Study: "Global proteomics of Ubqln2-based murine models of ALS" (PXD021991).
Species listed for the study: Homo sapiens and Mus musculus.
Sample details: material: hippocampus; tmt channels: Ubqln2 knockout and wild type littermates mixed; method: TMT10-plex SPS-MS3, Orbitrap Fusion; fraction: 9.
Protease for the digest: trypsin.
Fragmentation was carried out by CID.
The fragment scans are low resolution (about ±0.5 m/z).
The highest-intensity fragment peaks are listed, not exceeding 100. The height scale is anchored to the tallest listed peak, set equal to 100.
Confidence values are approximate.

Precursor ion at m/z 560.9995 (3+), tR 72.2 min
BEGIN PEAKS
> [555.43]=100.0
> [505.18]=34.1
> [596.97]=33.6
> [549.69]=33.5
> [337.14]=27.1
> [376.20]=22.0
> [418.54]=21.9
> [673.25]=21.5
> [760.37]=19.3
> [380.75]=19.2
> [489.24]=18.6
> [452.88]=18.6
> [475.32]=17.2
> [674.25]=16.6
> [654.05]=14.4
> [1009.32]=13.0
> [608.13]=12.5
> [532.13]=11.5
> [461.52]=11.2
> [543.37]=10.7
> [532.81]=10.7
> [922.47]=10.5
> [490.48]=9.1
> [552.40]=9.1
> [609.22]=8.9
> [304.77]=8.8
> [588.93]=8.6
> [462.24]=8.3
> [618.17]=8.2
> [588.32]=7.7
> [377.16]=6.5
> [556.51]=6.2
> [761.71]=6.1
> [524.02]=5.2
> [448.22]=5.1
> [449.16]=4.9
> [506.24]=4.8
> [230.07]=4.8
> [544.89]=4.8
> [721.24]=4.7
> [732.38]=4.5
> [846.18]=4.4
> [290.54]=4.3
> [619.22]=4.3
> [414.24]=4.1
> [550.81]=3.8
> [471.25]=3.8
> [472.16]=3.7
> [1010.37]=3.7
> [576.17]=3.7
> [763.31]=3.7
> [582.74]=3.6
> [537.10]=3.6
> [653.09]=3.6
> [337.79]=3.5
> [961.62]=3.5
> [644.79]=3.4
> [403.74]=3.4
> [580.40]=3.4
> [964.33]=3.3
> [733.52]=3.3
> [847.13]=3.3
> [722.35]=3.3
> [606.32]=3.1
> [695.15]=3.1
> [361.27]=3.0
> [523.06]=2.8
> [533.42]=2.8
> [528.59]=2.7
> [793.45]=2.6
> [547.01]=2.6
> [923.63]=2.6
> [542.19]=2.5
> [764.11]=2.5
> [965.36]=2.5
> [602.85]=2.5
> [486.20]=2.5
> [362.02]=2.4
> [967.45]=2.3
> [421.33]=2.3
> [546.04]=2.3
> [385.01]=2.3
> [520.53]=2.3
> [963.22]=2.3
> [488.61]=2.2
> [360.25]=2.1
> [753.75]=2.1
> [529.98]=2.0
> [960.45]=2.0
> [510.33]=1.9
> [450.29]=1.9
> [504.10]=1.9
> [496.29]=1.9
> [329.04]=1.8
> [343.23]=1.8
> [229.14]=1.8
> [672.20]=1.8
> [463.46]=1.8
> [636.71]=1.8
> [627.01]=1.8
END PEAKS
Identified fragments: 304.77 (b3^2+), 376.20 (y1), 377.16 (y1 isotope), 418.54 (b5^2+), 475.32 (b6^2+), 489.24 (y2), 532.13 (b7^2+), 596.97 (b8^2+), 608.13 (b3), 618.17 (y3), 619.22 (y3 isotope), 721.24 (b4), 732.38 (y4), 960.45 (y6)
Peptide: [+229.1629]-QLHLNNNELK[+229.1629]
Match probability: 0.98
Close rivals: none
Elemental formula: C68[13C]8H127N19[15N]2O21
Calculated mass: 1679.9724 Da
Cleavages seen: 7 of 9
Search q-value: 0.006
Neutral mass: 1679.977 Da
Order taken from the database: Q1-H3